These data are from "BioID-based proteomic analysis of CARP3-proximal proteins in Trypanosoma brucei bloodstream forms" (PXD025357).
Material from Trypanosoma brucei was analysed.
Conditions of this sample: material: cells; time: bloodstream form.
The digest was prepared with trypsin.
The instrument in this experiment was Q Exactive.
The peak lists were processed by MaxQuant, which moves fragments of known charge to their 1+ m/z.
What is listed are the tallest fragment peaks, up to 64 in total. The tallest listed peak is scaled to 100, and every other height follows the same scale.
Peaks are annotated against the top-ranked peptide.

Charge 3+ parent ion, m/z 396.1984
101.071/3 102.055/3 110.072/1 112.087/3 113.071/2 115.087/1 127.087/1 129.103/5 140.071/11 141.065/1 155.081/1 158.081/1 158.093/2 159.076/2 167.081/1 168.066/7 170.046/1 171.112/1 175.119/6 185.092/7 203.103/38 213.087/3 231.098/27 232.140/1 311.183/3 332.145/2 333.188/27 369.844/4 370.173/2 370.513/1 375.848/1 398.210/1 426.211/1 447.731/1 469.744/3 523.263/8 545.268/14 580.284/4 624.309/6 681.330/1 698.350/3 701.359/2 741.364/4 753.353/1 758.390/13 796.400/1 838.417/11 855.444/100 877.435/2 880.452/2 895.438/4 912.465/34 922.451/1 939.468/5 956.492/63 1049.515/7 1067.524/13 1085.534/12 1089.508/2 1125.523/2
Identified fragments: 175.119 y1, 232.140 y2, 333.188 y3, 545.268 y5, 758.390 y7, 855.444 y8, 956.492 y9, 1085.534 y10, 231.098 b2, 332.145 b3, 158.093 y1-17, 741.364 y7-17, 838.417 y8-17, 939.468 y9-17, 469.744 y9-18^2, 1067.524 y10-18, 213.087 b2-18, 624.309 b6-18, 203.103 a2, 127.087 PG-28 internal, 141.065 TG-18 internal, 155.081 PG internal, 159.076 TG internal, 311.183 PGR internal, 426.211 GRPD internal, 523.263 PGRPD internal, 102.055 imm(E), 112.087 imm(R-17)
What it could be: {"TETPGRPDTGR": "confident, 99%"}
Calculated monoisotopic mass: 1185.5738 Da; Explained intensity: 76%; Cleavages seen: 8 of 10; Source protein: PAB1-binding protein 1 (PBP1, Q57UZ7); Position in protein: 98-108; Measured neutral mass: 1185.573 Da